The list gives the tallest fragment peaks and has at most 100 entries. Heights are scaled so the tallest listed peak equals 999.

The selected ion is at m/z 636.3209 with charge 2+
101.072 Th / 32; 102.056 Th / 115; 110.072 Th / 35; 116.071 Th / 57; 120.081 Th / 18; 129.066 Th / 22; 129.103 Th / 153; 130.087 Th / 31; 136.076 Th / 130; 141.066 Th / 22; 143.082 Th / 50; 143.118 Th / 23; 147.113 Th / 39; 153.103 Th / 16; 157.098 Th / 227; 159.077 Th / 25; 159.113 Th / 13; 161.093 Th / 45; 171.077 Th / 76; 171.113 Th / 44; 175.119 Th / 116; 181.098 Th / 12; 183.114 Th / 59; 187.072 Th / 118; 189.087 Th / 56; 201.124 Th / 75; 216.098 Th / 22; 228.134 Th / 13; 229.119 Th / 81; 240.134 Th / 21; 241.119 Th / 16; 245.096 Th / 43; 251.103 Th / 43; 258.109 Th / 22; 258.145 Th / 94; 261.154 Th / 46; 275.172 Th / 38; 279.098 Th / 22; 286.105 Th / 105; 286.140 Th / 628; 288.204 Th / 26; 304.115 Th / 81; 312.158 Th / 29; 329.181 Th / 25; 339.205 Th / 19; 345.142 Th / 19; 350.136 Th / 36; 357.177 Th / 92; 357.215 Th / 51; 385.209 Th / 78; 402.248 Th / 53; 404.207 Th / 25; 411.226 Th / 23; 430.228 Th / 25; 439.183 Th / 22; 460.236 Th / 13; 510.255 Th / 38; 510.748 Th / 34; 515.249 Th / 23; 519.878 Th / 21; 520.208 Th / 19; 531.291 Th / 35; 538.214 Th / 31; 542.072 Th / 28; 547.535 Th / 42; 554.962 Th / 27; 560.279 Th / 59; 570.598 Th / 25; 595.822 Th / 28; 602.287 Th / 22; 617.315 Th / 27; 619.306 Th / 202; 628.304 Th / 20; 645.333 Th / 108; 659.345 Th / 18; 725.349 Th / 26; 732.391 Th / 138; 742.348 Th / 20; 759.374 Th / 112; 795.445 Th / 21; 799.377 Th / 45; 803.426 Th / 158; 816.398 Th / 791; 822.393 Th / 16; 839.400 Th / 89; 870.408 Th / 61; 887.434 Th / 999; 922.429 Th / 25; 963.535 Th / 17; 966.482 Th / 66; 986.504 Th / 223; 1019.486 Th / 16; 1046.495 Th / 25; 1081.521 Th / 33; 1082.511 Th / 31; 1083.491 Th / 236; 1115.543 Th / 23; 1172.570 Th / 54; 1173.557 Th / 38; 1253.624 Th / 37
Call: VGEVAGNNENLR - 99%
Modifications: none; Calculated mass: 1270.6266 Da; Error: +0.5 ppm; Cleavages seen: 11 of 11; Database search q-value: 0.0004; Source protein: Uncharacterized protein (Tb06.30P15.340, Q586I0); Protein positions: 95-106; Species: Trypanosoma brucei; Residues the ladder does not order: none
Ions assigned: {"int(AG-CO)": 101.072, "imm. E": 102.056, "int(AG)": 129.066, "a2": 129.103, "int(VA-CO)": 143.118, "b2": 157.098, "int(GE-CO)": 159.077, "int(VA)": 171.113, "y1": 175.119, "int(GE)": 187.072, "int(EV-CO)": 201.124, "int(NL)": 228.134, "int(EV)": 229.119, "a3": 258.145, "b3": 286.140, "y2": 288.204, "int(ENL)": 357.177, "a4": 357.215, "b4": 385.209, "y3": 402.248, "y4": 531.291, "y5-NH3": 628.304, "y5": 645.333, "y6-NH3": 742.348, "y6": 759.374, "y7-NH3": 799.377, "y7": 816.398, "y8": 887.434, "y9": 986.504, "y10": 1115.543, "y11": 1172.570}

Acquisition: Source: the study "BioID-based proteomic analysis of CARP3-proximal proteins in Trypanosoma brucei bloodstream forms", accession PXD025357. In terms of species, the sample is from Trypanosoma brucei. Sample conditions: material: cells; time: bloodstream form. enzyme=trypsin. Which instrument? Q Exactive. These are deconvoluted peaks, so an ion of higher charge, the precursor included, can appear at its 1+ m/z.